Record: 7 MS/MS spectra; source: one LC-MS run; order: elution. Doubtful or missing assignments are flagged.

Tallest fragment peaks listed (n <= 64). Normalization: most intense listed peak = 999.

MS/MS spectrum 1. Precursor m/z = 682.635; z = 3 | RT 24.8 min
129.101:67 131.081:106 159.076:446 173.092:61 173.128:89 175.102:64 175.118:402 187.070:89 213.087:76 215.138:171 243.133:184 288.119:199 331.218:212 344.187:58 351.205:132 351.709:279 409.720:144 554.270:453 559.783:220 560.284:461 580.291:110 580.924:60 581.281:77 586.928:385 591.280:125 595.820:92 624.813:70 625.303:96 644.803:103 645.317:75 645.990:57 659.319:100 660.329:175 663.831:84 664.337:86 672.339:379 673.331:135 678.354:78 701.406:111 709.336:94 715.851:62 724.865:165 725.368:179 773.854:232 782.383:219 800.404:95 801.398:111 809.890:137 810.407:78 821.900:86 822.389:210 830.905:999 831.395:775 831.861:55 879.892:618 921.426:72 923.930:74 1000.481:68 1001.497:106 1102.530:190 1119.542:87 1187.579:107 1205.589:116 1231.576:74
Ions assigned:
- 131.081: a2
- 159.076: b2
- 175.118: y1
- 288.119: b3
- 331.218: y2
- 580.291: y9^2
- 586.928: y14^3
- 595.820: y10-H3PO4^2
- 644.803: y10^2
- 709.336: y11^2
- 724.865: y12-H3PO4^2
- 725.368: y12-H3PO4^2 iso1
- 773.854: y12^2
- 782.383: y13-H3PO4^2
- 830.905: y14-H3PO4^2
- 879.892: y14^2
- 923.930: y16-H3PO4^2
- 1001.497: y7
- 1102.530: y8
Rank 1: TGEPDEEEGTFRS(+79.97)SIRR
Estimated confidence: 0.50
Alternatives: TGEPDEEEGTFRSS(+79.97)IRR - 0.35; TGEPDEEEGT(+79.97)FRSSIRR - 0.05
The peaks do not settle the modification site.

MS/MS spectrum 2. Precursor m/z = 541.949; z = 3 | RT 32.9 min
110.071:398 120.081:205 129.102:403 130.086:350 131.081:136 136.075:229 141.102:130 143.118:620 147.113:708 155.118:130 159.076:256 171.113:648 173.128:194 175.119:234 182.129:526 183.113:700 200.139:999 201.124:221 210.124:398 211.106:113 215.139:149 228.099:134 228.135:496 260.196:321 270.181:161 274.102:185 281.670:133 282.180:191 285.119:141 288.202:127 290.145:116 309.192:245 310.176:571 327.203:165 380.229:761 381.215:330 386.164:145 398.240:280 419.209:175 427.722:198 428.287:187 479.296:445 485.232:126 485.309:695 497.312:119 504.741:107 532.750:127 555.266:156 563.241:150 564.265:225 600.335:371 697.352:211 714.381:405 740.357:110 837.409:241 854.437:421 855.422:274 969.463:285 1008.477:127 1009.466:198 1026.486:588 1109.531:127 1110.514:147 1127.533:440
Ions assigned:
- 129.102: y1-H2O
- 130.086: y1-NH3
- 131.081: internal TG-CO
- 143.118: internal VA-CO
- 147.113: y1
- 159.076: internal TG
- 171.113: internal VA
- 173.128: internal VT-CO
- 183.113: internal VT-H2O
- 200.139: a2
- 201.124: internal VT
- 210.124: b2-H2O
- 211.106: b2-NH3
- 228.135: b2
- 260.196: y2
- 270.181: internal VVA
- 274.102: internal TGD
- 282.180: internal PAL
- 309.192: b3-H2O
- 310.176: b3-NH3
- 327.203: b3
- 380.229: b4-H2O
- 381.215: b4-NH3
- 398.240: b4
- 419.209: y9-NH3^2
- 427.722: y9^2
- 428.287: y4
- 479.296: b5-H2O
- 485.232: y10^2
- 485.309: y5
- 497.312: b5
- 504.741: y11-H2O^2
- 555.266: y12-H2O^2
- 564.265: y12^2
- 600.335: y6
- 697.352: y7-NH3
- 714.381: y7
- 837.409: y9-NH3
- 854.437: y9
- 969.463: y10
- 1008.477: y11-H2O
- 1009.466: y11-NH3
- 1026.486: y11
- 1109.531: y12-H2O
- 1110.514: y12-NH3
- 1127.533: y12
Rank 1: QVVAVTGDGT(-18.01)NDGPALK
Estimated confidence: 0.85
Alternatives: something else - 0.15
Modified residues: dehydration on T10 | Stretches of unproven order: Q1-V2, G9-T10, P14-A15

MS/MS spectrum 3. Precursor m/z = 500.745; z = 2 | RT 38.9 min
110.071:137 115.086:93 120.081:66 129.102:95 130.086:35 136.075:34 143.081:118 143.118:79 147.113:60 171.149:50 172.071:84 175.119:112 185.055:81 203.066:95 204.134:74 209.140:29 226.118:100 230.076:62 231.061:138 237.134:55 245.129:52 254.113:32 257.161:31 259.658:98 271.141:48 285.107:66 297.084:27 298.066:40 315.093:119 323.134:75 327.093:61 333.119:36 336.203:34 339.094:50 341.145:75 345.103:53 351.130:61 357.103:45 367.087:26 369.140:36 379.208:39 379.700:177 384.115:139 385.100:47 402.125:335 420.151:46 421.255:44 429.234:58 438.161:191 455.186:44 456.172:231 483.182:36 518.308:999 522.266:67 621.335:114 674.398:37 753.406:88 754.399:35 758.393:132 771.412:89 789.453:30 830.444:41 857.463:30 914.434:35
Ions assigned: -
Rank 1: unknown

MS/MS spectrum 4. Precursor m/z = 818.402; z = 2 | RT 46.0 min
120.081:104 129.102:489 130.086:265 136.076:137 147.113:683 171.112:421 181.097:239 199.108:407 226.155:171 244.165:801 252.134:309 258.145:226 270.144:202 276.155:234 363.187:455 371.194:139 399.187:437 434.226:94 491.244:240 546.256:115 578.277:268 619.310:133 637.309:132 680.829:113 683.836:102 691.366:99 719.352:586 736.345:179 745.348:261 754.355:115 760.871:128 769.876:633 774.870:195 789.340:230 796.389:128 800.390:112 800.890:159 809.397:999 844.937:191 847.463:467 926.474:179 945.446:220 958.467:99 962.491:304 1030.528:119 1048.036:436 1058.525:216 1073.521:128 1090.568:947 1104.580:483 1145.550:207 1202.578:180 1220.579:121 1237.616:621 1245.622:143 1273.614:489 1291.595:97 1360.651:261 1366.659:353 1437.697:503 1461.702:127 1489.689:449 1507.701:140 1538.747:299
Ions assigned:
- 120.081: imm. F
- 129.102: y1-H2O
- 130.086: y1-NH3
- 147.113: y1
- 171.112: a2
- 181.097: b2-H2O
- 199.108: b2
- 252.134: b3-H2O
- 258.145: y2-H2O
- 270.144: b3
- 276.155: y2
- 363.187: y3
- 371.194: a4
- 399.187: b4
- 434.226: y4
- 491.244: y5
- 546.256: b5
- 578.277: y6
- 619.310: y11^2
- 637.309: b12^2
- 680.829: b13^2
- 683.836: y12^2
- 691.366: y7
- 719.352: y13^2
- 736.345: b14-H2O^2
- 745.348: b14^2
- 760.871: y14-H2O^2
- 769.876: y14^2
- 789.340: b7
- 809.397: precursor-H2O^2
- 847.463: y8
- 945.446: b8
- 962.491: y9
- 1030.528: a9
- 1058.525: b9
- 1073.521: y10-NH3
- 1145.550: b10
- 1202.578: b11
- 1220.579: y11-NH3
- 1237.616: y11
- 1245.622: a12
- 1273.614: b12
- 1360.651: b13
- 1366.659: y12
- 1437.697: y13
- 1461.702: a14
- 1489.689: b14
- 1538.747: y14
Rank 1: PTAEFQDRISGASEK
Estimated confidence: 0.99
Modified residues: none | Stretches of unproven order: none

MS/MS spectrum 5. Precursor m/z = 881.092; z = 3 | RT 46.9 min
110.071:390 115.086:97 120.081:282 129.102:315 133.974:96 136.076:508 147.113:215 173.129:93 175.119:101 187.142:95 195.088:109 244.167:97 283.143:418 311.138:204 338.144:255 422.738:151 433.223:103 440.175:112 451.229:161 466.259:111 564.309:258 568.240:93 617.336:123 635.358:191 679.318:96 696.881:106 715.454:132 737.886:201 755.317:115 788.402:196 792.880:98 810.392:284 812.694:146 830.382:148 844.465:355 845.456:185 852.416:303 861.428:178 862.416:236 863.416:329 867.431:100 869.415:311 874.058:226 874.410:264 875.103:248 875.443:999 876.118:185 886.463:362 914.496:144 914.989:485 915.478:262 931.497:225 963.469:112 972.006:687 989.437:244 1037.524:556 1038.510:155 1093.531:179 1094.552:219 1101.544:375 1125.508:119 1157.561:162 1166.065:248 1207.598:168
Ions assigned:
- 120.081: imm. F
- 136.076: imm. Y
- 175.119: y1
- 283.143: a2
- 311.138: b2
- 440.175: b3
- 568.240: b4
- 715.454: y7
- 737.886: y14^2
- 788.402: y15^2
- 875.103: precursor-H2O^3
- 886.463: y17^2
- 914.989: y18^2
- 963.469: y19-NH3^2
- 972.006: y19^2
- 1037.524: y20^2
- 1101.544: y21^2
- 1157.561: y22-NH3^2
- 1166.065: y22^2
Rank 1: FYEQMNGPVTSGSRQEN(+0.98)GASVILR
Estimated confidence: 0.85
Alternatives: FYEQMNGPVTSGSRQ(+0.98)ENGASVILR - 0.05
The peaks do not settle the modification site.
Modified residues: deamidation on N17 | Source protein: Elongation factor 1-delta (Eef1d, P57776) | Stretches of unproven order: F1-Y2, P8-V9, S11-N17, G18-L23

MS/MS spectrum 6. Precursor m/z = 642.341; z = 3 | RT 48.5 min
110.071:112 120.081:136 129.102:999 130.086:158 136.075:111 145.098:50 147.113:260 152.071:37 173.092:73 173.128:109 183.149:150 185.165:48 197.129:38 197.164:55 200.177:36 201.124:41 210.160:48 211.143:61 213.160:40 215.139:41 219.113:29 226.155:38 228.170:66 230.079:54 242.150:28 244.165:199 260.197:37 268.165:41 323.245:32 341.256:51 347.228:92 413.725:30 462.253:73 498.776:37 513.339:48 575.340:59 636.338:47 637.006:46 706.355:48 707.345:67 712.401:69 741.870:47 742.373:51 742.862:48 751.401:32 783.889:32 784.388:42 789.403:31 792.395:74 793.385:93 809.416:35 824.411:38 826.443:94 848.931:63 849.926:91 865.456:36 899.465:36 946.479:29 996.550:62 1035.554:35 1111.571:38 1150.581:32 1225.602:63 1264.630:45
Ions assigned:
- 110.071: imm. H
- 120.081: imm. F
- 129.102: y1-H2O
- 130.086: y1-NH3
- 147.113: y1
- 200.177: a2
- 210.160: b2-H2O
- 211.143: b2-NH3
- 228.170: b2
- 260.197: y2
- 323.245: b3-H2O
- 341.256: b3
- 347.228: y3
- 413.725: y7^2
- 462.253: y4
- 513.339: b5
- 575.340: y5
- 636.338: precursor-H2O^3
- 712.401: y6
- 783.889: y14-H2O^2
- 784.388: y14-H2O^2 iso1
- 809.416: y7-NH3
- 824.411: b15-H2O^2
- 826.443: y7
Rank 1: KVITAFNDD(-18.01)LNHLDSLK
Estimated confidence: 0.40
Alternatives: KVITAFND(-18.01)DLNHLDSLK - 0.40; something else - 0.20
The peaks do not settle the modification site.
Source protein: Beta-globin (Hbbt1, A8DUL0)

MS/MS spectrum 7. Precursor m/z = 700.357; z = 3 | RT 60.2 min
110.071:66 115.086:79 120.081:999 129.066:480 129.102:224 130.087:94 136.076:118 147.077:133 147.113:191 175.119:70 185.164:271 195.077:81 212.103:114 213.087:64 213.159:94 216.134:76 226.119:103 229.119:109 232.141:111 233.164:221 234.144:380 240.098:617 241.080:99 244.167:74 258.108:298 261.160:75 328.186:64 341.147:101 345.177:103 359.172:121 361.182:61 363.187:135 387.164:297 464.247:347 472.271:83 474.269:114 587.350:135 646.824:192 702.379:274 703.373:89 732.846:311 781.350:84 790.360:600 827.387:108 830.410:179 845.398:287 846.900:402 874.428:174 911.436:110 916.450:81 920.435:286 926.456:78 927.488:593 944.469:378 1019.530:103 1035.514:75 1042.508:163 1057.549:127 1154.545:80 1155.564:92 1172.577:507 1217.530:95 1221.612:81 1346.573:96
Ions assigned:
- 175.119: y1
- 232.141: y2
- 328.186: internal VID
- 341.147: internal DPQ
- 361.182: y3
- 464.247: y8^2
- 474.269: y4
- 587.350: y5
- 702.379: y6
- 827.387: b7-H2O
- 845.398: b7
- 926.456: b8-H2O
- 927.488: y8
- 944.469: b8
- 1042.508: y9
- 1057.549: b9
- 1172.577: b10
Rank 1: ESIRETEVIDPQDLLEGR
Estimated confidence: 0.99
Modified residues: none | Stretches of unproven order: E1-E7, P11-Q12

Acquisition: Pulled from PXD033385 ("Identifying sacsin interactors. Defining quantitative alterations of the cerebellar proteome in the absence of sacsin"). The study's record names Homo sapiens and Mus musculus. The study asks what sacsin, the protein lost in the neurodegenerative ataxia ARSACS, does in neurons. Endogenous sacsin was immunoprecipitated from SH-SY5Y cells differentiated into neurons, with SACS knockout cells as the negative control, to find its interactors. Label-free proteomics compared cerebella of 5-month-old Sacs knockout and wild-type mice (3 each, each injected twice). Conditions of this sample: strain: C57BL/6; material: cerebellum; genotype: wild type; extract: whole tissue lysate (8 M urea); method: Orbitrap Exploris 480. Digestion: trypsin. These are HCD spectra.